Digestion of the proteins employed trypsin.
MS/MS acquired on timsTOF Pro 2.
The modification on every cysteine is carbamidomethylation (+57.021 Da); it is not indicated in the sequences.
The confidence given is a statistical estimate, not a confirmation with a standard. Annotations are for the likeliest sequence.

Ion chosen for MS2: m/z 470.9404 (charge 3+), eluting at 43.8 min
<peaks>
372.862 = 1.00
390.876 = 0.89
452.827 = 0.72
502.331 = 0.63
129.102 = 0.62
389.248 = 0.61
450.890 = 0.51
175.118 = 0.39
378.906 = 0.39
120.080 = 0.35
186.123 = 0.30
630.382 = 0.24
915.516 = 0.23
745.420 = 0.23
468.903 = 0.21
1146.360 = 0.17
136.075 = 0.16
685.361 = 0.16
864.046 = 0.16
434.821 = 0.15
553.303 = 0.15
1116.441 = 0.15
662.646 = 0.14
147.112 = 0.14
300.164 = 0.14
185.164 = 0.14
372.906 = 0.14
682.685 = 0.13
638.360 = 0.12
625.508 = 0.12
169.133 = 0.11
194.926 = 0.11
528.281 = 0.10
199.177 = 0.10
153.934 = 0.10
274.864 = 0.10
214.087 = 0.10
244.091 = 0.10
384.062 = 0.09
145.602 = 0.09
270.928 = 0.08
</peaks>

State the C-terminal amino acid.
Arginine, i.e. R.

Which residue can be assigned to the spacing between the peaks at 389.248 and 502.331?
The peaks are 113.083 apart, matching leucine or isoleucine (L/I) with residue mass 113.084.

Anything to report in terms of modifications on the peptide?
No, there is none to report.

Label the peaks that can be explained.
175.118  y1
186.123  b2
300.164  b3
389.248  y3
502.331  y4
553.303  b6
630.382  y5
745.420  y6
915.516  y8

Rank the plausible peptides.
GKNPVGLDQLTIR [0.99]

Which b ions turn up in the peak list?
b2, b3 and b6.

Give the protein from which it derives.
Small nuclear ribonucleoprotein Sm D1 (GSPATT00020272001, A0DU83), residues 49 to 61.